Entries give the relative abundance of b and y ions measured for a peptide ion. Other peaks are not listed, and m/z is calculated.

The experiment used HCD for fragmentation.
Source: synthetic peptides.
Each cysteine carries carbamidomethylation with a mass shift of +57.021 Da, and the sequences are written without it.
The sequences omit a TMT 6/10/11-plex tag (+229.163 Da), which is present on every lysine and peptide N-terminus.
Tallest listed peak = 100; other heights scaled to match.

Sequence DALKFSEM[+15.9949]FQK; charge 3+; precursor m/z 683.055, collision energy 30
345.1971 (58) <b1>
376.2757 (63) <y1>
399.7227 (5) <y4 2+>
416.2343 (21) <b2>
443.7917 (58) <b4 2+>
504.3343 (37) <y2>
517.3259 (47) <b5 2+>
529.3184 (16) <b3>
560.8420 (42) <b6 2+>
625.3633 (100) <b7 2+>
651.4027 (47) <y3>
698.8810 (32) <b8 2+>
759.9232 (11) <y8 2+>
772.4152 (11) <b9 2+>
798.4381 (16) <y4>
816.4652 (11) <y9 2+>
836.4445 (11) <b10 2+>
851.9838 (21) <y10 2+>
927.4807 (5) <y5>
1014.5128 (5) <y6>
1161.5812 (5) <y7>

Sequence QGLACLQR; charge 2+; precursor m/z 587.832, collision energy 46
175.1190 (100) <y1>
303.1775 (12) <y2>
358.2288 (34) <b1>
415.2502 (58) <b2>
416.2616 (16) <y3>
528.3343 (82) <b3>
576.2922 (9) <y4>
599.3714 (84) <b4>
647.3293 (11) <y5>
759.4021 (44) <b5>
760.4134 (13) <y6>
817.4349 (22) <y7>
872.4861 (3) <b6>

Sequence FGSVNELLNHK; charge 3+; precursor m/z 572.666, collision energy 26
257.1710 (49) <y2 2+>
314.1924 (56) <y3 2+>
370.7345 (37) <y4 2+>
376.2757 (61) <y1>
427.2765 (41) <y5 2+>
491.7978 (5) <y6 2+>
513.3347 (71) <y2>
521.2921 (7) <b3>
548.8193 (5) <y7 2+>
620.3605 (20) <b4>
627.3776 (100) <y3>
670.3802 (7) <y10 2+>
670.8616 (27) <b10 2+>
734.4034 (24) <b5>
740.4617 (37) <y4>
853.5457 (5) <y5>
863.4460 (100) <b6>
976.5301 (59) <b7>
1089.6141 (24) <b8>
1203.6571 (22) <b9>

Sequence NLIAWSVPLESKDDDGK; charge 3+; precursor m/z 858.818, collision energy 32
344.2131 (30) <b1>
376.2757 (5) <y1>
433.2972 (76) <y2>
457.2972 (50) <b2>
548.3242 (22) <y3>
568.3216 (5) <y6 2+>
570.3813 (58) <b3>
611.8376 (31) <y7 2+>
641.4184 (43) <b4>
663.3511 (16) <y4>
676.3589 (9) <y8 2+>
732.9009 (1) <y9 2+>
778.3781 (10) <y5>
781.4273 (100) <y10 2+>
827.4977 (19) <b5>
830.9615 (18) <y11 2+>
874.4775 (33) <y12 2+>
899.0374 (6) <b12 2+>
914.5297 (18) <b6>
956.5508 (8) <b13 2+>
967.5172 (24) <y13 2+>
1003.0358 (35) <y14 2+>
1013.5981 (13) <b7>
1014.0643 (11) <b14 2+>
1059.5778 (15) <y15 2+>
1071.5778 (27) <b15 2+>
1116.1199 (6) <y16 2+>
1135.6359 (2) <y6>
1222.6680 (3) <y7>
1223.7350 (2) <b9>
1351.7106 (1) <y8>
1352.7776 (2) <b10>
1561.8474 (6) <y10>

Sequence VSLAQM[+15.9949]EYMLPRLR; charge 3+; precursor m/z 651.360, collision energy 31
175.1190 (100) <y1>
271.1821 (22) <y4 2+>
288.2030 (13) <y2>
327.7241 (13) <y5 2+>
329.2386 (31) <b1>
393.2444 (10) <y6 2+>
416.2707 (9) <b2>
474.7760 (80) <y7 2+>
529.3547 (34) <b3>
539.2973 (13) <y8 2+>
541.3569 (30) <y4>
600.3918 (50) <b4>
654.4410 (11) <y5>
728.4504 (53) <b5>
785.4814 (20) <y6>
812.4209 (18) <y13 2+>
832.9387 (14) <b12 2+>
875.4858 (11) <b6>
889.4808 (23) <b13 2+>
948.5447 (11) <y7>
1004.5284 (20) <b7>

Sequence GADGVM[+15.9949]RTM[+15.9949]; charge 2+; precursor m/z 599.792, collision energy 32
166.0532 (10) <y1>
267.1009 (9) <y2>
287.1917 (6) <b1>
358.2288 (4) <b2>
423.2020 (3) <y3>
466.7447 (13) <b7 2+>
473.2557 (100) <b3>
517.2686 (12) <b8 2+>
530.2772 (8) <b4>
629.3456 (32) <b5>
726.3273 (26) <y6>
776.3810 (9) <b6>

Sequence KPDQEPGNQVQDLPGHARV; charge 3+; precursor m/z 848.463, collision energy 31
274.1874 (5) <y2>
294.2177 (12) <b1 2+>
318.6824 (3) <y6 2+>
345.2245 (8) <y3>
375.2245 (3) <y7 2+>
400.2575 (100) <b3 2+>
464.2868 (10) <b4 2+>
482.2834 (3) <y4>
496.7672 (3) <y9 2+>
528.8081 (65) <b5 2+>
539.3049 (6) <y5>
546.3015 (3) <y10 2+>
577.3345 (11) <b6 2+>
587.4281 (31) <b1>
605.8452 (8) <b7 2+>
610.3307 (4) <y11 2+>
636.3576 (74) <y6>
662.8667 (30) <b8 2+>
726.8960 (71) <b9 2+>
744.3893 (42) <y14 2+>
749.4417 (80) <y7>
776.4302 (46) <b10 2+>
799.5078 (21) <b3>
840.4595 (40) <b11 2+>
864.4686 (24) <y8>
897.9730 (93) <b12 2+>
927.5664 (6) <b4>
954.5150 (29) <b13 2+>
978.9797 (6) <y18 2+>
992.5272 (50) <y9>
1056.6090 (47) <b5>
1091.5956 (25) <y10>
1219.6542 (9) <y11>
1324.7262 (6) <b8>
1390.7186 (7) <y13>
1452.7847 (4) <b9>
1487.7714 (18) <y14>
1744.8726 (8) <y16>

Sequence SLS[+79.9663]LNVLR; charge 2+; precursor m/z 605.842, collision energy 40
175.1190 (100) <y1>
288.2030 (14) <y2>
317.2022 (27) <b1>
387.2714 (8) <y3>
430.2863 (16) <b2>
501.3144 (10) <y4>
614.3984 (20) <y5>
824.4117 (5) <b5>
923.4800 (2) <b6>

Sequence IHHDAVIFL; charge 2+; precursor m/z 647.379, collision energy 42
279.1703 (3) <y2>
343.2543 (7) <b1>
366.7032 (100) <b4 2+>
402.2217 (51) <b5 2+>
451.7559 (5) <b6 2+>
480.3132 (20) <b2>
617.3721 (2) <b3>
732.3990 (4) <b4>
803.4362 (3) <b5>
902.5046 (2) <b6>

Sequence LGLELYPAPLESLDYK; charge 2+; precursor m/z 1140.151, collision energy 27
343.2543 (11) <b1>
376.2757 (11) <y1>
400.2757 (4) <b2>
513.3598 (12) <b3>
539.3391 (45) <y2>
642.4024 (24) <b4>
654.3660 (5) <y3>
681.3793 (3) <y10 2+>
755.4865 (41) <b5>
762.9110 (2) <y11 2+>
854.4821 (7) <y5>
918.5498 (100) <b6>
983.5247 (3) <y6>
1015.6025 (3) <b7>
1086.6396 (15) <b8>
1193.6615 (13) <y8>
1264.6986 (3) <y9>
1296.7765 (2) <b10>
1361.7513 (51) <y10>
1425.8191 (2) <b11>
1524.8147 (9) <y11>
1637.8988 (3) <y12>
1740.9622 (5) <b14>

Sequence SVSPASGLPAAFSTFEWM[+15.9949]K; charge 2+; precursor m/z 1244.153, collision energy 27
317.2022 (11) <b1>
376.2757 (20) <y1>
416.2707 (29) <b2>
503.3027 (59) <b3>
523.3112 (11) <y2>
600.3555 (1) <b4>
671.3926 (19) <b5>
709.3904 (19) <y3>
758.4246 (17) <b6>
780.3919 (4) <y11 2+>
815.4460 (18) <b7>
838.4330 (7) <y4>
928.5301 (100) <b8>
985.5015 (4) <y5>
993.0056 (12) <y16 2+>
1025.5829 (2) <b9>
1036.5216 (6) <y17 2+>
1086.0559 (1) <y18 2+>
1086.5492 (5) <y6>
1096.6200 (9) <b10>
1167.6571 (11) <b11>
1173.5812 (11) <y7>
1314.7255 (8) <b12>
1320.6495 (7) <y8>
1391.6866 (5) <y9>
1401.7576 (2) <b13>
1502.8052 (2) <b14>
1559.7766 (31) <y11>
1649.8737 (2) <b15>
1672.8606 (2) <y12>
1729.8821 (3) <y13>
1778.9163 (2) <b16>
1816.9142 (2) <y14>
1985.0040 (2) <y16>